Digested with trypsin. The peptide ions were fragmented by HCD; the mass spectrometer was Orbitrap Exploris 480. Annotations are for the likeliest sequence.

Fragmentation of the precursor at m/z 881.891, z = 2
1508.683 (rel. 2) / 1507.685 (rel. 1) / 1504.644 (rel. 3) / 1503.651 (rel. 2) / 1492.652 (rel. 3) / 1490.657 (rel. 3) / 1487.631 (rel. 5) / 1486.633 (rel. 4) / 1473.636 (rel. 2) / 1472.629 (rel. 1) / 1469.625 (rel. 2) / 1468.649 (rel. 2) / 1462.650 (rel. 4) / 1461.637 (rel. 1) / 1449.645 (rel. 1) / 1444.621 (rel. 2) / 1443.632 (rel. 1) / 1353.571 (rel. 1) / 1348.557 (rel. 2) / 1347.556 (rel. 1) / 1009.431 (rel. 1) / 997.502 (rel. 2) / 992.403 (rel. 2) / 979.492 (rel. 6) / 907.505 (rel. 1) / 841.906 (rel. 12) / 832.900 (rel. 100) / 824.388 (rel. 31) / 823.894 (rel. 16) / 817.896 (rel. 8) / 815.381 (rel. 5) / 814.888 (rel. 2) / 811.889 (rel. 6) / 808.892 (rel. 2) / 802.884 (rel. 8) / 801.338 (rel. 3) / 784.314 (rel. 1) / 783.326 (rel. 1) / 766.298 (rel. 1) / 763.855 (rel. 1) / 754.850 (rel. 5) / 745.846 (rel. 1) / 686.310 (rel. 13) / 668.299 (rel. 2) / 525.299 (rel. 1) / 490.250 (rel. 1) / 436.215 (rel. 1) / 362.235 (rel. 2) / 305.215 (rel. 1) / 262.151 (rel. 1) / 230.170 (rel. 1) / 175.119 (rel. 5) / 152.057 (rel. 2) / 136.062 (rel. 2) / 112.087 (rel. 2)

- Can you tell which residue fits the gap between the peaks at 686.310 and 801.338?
  Between the peaks lies a gap of 115.028, matching aspartate (D), for which the residue mass is 115.027.

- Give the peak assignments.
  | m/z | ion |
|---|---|
| 175.119 | y1 |
| 262.151 | y2 |
| 436.215 | y4 |
| 686.310 | y6 |
| 801.338 | y7 |
| 362.235 | b1 |
| 525.299 | b2 |
| 668.299 | y6-H2O |
| 783.326 | y7-H2O |
| 784.314 | y7-NH3 |
| 979.492 | b7-H3PO4 |
| 490.250 | b7-H3PO4^2+ |
| 745.846 | b12-H3PO4^2+ |
| 832.900 | prec-H3PO4^2+ |
| 112.087 | immonium R-NH3 |
| 305.215 | tag ion |

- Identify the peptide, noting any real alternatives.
  (+304.21)-GYGGS(+79.97)RDSYSSSR
Estimated confidence: firm

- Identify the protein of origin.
  RNA-binding motif protein, X chromosome (RBMX, P38159), residues 319 to 331 (other genes whose proteins hold it: 1).

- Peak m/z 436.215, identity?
  What appears at m/z 436.215 is y4, namely the last 4 residues (SSSR), charge 1+.

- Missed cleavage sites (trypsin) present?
  Yes, 1; the enzyme did not cut after R6.